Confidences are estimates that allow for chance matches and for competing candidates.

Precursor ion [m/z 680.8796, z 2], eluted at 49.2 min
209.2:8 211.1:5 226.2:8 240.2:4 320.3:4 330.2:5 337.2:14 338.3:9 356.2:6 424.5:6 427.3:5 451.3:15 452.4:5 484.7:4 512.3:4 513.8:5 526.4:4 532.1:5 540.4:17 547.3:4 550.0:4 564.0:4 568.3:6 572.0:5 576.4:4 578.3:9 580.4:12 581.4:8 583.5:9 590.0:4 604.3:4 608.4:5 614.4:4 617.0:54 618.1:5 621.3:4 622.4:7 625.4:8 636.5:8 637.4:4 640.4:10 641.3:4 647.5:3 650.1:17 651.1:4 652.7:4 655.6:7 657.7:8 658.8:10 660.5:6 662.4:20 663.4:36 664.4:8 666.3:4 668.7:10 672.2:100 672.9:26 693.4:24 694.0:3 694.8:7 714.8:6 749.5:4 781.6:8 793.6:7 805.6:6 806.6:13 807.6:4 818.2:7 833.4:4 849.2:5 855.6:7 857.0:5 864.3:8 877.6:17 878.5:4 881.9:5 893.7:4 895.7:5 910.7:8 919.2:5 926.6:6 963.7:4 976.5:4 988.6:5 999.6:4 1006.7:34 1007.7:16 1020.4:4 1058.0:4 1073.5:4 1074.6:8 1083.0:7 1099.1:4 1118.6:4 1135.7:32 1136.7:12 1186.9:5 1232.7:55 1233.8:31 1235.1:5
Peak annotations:
451.3  y3+ +IYR
580.4  y4+ +E
693.4  y5+ +I
806.6  y6+ +L
877.6  y7+ +A
1006.7  y8+ +E
1135.7  y9+ +E
1232.7  y10+ +P
617.0  y10++
226.2  b2+ +KP
781.6  b7+
910.7  b8+ +E
1186.9  b10+ +IY
320.3  y2-H2O+
988.6  y8-H2O+
209.2  b2-NH3+
337.2  b3-H2O+
338.3  y2+ or b3-NH3+
672.2  parent-H2O++
452.4  y3+ isotope
807.6  y6+ isotope
878.5  y7+ isotope
1007.7  y8+ isotope
1136.7  y9+ isotope
1233.8  y10+ isotope
Suggested sequence: KPEEALIEIYR, near certain, 99%
Matched intensity: 50% | Measured neutral mass: 1359.745 Da | Order taken from the database: I9-Y10

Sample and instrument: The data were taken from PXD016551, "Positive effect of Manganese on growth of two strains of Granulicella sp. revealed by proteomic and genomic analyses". Biological source: Granulicella sp. The study tests how manganese, the trace element that best enhanced growth, changes the cytosolic proteome of two Acidobacteria strains (Granulicella sp. 5B5 and WH15) isolated from decaying wood. Cultures grown in PSYL5 medium with MnCl2 or without trace elements were harvested at day 4 in triplicate, and protein lanes were cut into gel slices for LC-MS/MS. Digestion was done with trypsin. The mass spectrometer used was LTQ Orbitrap Velos, with CID as the fragmentation method. Low-resolution MS/MS; allow 0.5 m/z on fragment masses.